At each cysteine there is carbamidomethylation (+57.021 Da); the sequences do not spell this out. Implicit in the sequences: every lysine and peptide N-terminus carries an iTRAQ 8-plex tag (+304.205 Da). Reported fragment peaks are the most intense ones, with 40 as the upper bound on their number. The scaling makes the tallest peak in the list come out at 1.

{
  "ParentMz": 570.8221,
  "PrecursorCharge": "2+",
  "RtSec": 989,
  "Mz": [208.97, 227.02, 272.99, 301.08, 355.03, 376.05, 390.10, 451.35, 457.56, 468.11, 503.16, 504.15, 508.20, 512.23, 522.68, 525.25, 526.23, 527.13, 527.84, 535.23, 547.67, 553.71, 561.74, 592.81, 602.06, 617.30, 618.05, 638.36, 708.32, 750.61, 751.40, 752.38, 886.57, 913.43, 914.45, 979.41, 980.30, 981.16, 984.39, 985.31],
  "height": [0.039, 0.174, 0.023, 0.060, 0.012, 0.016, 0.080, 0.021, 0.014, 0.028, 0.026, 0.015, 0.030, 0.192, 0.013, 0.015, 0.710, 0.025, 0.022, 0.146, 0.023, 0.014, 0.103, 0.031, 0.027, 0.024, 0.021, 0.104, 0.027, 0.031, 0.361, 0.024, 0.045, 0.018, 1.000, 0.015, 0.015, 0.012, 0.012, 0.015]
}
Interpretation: YGLLYHA
Probability correct: 99%
Could also be: none
PTMs: only the fixed ones; Calculated mass: 1139.6282 Da; Precursor error: +1.3 ppm; Matched intensity: 75%; Cleavages seen: 6 of 6
Explained peaks: {"y2-H2O": 208.97, "y2": 227.02, "y3": 390.10, "b1": 468.11, "y4": 503.16, "b2-NH3": 508.20, "b2": 525.25, "b6^2+": 526.23, "precursor-H2O^2+": 561.74, "b3": 638.36, "b4": 751.40, "b4 13C": 752.38, "b5": 914.45}

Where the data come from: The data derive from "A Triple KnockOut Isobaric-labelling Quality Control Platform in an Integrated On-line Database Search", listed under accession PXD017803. In terms of species, the sample is from Saccharomyces cerevisiae. Proteins were subjected to digestion with trypsin. Fragmentation was carried out by CID. MS2 resolution: low (0.5 m/z tolerance).